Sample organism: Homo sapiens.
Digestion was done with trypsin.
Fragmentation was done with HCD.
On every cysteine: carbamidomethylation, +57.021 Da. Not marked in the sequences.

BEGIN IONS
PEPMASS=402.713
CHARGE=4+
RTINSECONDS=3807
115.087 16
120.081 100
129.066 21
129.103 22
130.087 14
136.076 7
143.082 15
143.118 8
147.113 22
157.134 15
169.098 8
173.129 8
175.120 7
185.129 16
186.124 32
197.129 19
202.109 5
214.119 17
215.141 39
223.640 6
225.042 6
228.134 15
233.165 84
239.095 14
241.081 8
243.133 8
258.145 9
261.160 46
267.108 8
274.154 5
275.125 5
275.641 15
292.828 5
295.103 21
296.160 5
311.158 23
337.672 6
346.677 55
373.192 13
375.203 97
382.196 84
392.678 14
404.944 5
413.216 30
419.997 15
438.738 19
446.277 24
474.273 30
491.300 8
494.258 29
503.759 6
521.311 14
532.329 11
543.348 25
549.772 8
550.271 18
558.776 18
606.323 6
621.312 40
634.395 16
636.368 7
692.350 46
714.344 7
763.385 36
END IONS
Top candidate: FLNVQELAAAHHEK picked at isotope +1
Confidence in the match: high
Mods: none; Elemental formula: C72H111N21O21; Protein's organism: Homo sapiens; Order taken from the database: F1-L2, Q5-E6, H12-E13
Fragment matches:
m/z 120.081: immonium F
m/z 375.203: b3
m/z 233.165: a2
m/z 382.196: y7++
m/z 346.677: y6++
m/z 261.160: b2
m/z 692.350: y6
m/z 621.312: y5
m/z 215.141: internal EL-CO
m/z 763.385: y7
m/z 186.124: internal NV-CO
m/z 474.273: b4
m/z 413.216: y3
m/z 494.258: y9-H2O++
m/z 446.277: a4
m/z 311.158: y5++
m/z 129.103: y1-H2O
m/z 147.113: y1
m/z 438.738: y8++
m/z 550.271: y4
m/z 558.776: y10-NH3++
m/z 214.119: internal NV
m/z 115.087: internal AA-CO
m/z 185.129: internal LA
m/z 228.134: internal LN
m/z 157.134: internal LA-CO
m/z 275.641: y4++
m/z 143.082: internal AA
m/z 130.087: y1-NH3
m/z 373.192: y7-H2O++
m/z 258.145: y2-H2O
m/z 267.108: internal HE
m/z 243.133: internal EL
m/z 714.344: b6-NH3
m/z 337.672: y6-H2O++
m/z 275.125: internal HH
m/z 292.828: y8+++